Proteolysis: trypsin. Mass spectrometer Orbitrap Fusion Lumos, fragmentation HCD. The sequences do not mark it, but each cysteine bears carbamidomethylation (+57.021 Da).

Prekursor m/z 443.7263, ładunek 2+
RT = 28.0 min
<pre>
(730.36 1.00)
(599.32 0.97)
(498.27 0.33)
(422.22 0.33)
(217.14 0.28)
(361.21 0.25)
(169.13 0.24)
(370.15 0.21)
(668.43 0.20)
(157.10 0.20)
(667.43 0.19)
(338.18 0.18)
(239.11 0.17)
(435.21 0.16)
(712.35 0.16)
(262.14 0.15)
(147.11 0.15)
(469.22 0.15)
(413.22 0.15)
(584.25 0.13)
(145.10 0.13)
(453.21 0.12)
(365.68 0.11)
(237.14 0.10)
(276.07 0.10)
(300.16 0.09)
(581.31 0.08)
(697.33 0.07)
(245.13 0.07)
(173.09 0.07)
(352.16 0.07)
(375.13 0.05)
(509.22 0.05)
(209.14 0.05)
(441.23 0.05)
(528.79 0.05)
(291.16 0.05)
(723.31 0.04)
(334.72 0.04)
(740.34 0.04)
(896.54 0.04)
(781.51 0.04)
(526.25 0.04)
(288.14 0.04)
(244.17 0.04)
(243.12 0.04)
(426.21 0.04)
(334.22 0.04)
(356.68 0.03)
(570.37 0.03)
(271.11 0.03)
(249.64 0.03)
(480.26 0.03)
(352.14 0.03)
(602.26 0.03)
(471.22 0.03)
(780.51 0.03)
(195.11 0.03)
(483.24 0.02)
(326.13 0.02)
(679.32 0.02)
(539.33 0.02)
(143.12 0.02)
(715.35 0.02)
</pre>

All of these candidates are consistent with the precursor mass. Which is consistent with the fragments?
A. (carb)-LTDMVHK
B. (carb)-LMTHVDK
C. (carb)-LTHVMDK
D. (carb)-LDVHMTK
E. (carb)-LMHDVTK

Candidate B. The counts of b and y ions that match are 5 for A, 13 for B, 6 for C, 5 for D and 8 for E.

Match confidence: 0.85
Fragment annotation: y1 at 147.11; b1 at 157.10; int HV-CO at 209.14; int HV at 237.14; int TH at 239.11; y4++ at 249.64; y2 at 262.14; b2 at 288.14; y5-H2O++ at 291.16; y5++ at 300.16; int THV at 338.18; int MTH-H2O at 352.14; int HVD at 352.16; y6-H2O++ at 356.68; y3 at 361.21; y6++ at 365.68; int MTH at 370.15; precursor-NH3++ at 435.21; int THVD at 453.21; int MTHV at 469.22; y4-H2O at 480.26; y4 at 498.27; b4 at 526.25; y5-H2O at 581.31; y5 at 599.32; y6-H2O at 712.35; y6 at 730.36; b6 at 740.34